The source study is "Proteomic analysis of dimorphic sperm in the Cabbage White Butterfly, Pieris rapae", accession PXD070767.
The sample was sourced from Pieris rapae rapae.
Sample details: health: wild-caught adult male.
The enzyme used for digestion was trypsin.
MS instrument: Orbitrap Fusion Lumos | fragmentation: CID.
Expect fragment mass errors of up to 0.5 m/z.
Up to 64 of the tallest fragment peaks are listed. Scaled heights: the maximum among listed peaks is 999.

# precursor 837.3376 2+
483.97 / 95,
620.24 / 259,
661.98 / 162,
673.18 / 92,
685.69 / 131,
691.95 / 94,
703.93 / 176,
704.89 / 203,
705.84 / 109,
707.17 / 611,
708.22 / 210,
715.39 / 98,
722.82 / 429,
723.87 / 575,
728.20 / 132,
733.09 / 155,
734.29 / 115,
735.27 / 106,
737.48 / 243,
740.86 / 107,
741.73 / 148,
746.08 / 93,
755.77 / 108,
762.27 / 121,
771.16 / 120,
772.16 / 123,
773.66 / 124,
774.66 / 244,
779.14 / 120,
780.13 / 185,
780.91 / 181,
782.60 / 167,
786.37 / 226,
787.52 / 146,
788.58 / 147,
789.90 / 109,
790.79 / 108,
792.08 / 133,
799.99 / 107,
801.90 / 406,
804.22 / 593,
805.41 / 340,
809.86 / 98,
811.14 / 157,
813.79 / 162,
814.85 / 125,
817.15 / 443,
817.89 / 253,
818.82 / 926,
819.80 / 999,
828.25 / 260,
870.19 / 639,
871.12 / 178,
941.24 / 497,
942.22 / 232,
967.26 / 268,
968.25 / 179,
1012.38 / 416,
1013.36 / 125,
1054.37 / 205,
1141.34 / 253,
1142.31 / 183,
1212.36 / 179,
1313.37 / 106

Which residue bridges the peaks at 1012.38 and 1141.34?
Delta = 128.96; match: glutamate (E) (residue mass 129.04).

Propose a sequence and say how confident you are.
AEC[Carbamidomethyl]TAEAAYSNTDDR
Match probability: 99%

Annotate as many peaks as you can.
620.24 y5, 707.17 y6, 708.22 y6 13C, 733.09 b7, 801.90 y14++, 804.22 b8, 805.41 b8 13C, 828.25 p-H2O++, 870.19 y7, 871.12 y7 13C, 941.24 y8, 942.22 y8 13C, 967.26 b9, 968.25 b9 13C, 1012.38 y9, 1013.36 y9 13C, 1054.37 b10, 1141.34 y10, 1142.31 y10 13C, 1212.36 y11, 1313.37 y12

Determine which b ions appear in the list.
b7, b8, b9 and b10.

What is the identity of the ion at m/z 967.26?
The peak at m/z 967.26 is assigned to b9, which represents the first 9 residues (AECTAEAAY), charge 1+.